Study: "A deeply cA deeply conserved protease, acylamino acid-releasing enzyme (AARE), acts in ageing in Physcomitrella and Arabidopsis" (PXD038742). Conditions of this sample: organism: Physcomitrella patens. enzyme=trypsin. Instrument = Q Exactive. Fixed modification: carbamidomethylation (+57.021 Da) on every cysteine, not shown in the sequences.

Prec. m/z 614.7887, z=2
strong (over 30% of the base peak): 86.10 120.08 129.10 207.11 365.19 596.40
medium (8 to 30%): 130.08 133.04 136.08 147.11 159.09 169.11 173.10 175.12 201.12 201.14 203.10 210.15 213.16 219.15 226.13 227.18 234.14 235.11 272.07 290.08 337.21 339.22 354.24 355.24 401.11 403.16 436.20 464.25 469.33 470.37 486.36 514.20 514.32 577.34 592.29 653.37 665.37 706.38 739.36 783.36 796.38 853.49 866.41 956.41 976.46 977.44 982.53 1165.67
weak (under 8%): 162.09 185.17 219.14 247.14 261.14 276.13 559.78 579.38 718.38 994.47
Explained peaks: y1 +K at 147.11 | y2 +S at 234.14 | y3 +M at 365.19 | y4 +V at 464.25 | y5 +L at 577.34 | y6 +E at 706.38 | y7 +C at 866.41 | y8 +Q at 994.47 | b2 +SF at 235.11 | y1-H2O at 129.10 | y1-NH3 at 130.08 | y8-H2O at 976.46 | y8-NH3 at 977.44 | a2 at 207.11 | int LV-CO at 185.17 | int LV at 213.16 | int CE-H2O at 272.07 | int FQ at 276.13 | int CE at 290.08 | int CEL at 403.16 | immonium L/I at 86.10 | immonium F at 120.08 | immonium C(cam) at 133.04
Assignment: SFQCELVMSK
Reliability: 98%
Chemical formula: C52H85N13O17S2; Calculated mass: 1227.5628 Da; Error: +0.1 ppm; Intensity explained: 51%; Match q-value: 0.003; Order taken from the database: S1-F2